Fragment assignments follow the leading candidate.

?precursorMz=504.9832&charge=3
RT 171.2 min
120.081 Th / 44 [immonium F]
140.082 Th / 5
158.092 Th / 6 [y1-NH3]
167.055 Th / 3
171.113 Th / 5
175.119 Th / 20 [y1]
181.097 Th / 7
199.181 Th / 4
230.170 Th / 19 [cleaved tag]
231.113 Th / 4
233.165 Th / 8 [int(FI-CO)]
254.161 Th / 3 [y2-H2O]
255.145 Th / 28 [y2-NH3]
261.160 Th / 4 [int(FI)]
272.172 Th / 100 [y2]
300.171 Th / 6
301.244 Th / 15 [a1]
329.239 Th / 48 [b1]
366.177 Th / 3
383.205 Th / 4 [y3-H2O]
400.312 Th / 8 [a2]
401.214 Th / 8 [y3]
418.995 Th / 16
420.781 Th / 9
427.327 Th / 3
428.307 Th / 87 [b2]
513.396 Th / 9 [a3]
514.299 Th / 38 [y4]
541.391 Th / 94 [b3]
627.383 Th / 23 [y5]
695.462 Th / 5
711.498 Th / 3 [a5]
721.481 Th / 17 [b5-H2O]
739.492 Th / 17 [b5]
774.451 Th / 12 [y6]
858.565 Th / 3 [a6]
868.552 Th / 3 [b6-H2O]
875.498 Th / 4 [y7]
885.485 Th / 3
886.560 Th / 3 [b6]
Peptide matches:
#1 [TMT6plex]-VVLPTFILEPR, near certain, 99%
Elemental formula: C70[13C]4H122N15[15N]O17 | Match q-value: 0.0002 | Source protein: Oxysterol-binding protein-related protein 8 (OSBPL8, Q9BZF1) | Location: 423-433 | Measured neutral mass: 1511.928 Da | Order not fixed by the main ion series: none

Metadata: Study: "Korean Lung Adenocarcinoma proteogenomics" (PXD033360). This sample is of Homo sapiens origin. Conditions of this sample: material: lung tissue; clinical group: never-smoker lung adenocarcinoma without EGFR or ALK alteration; extract: tryptic peptides, high-pH reversed-phase fraction, global proteome; fraction: 3. The proteins were cleaved with trypsin. Fragmentation by HCD; spectra measured on Q Exactive.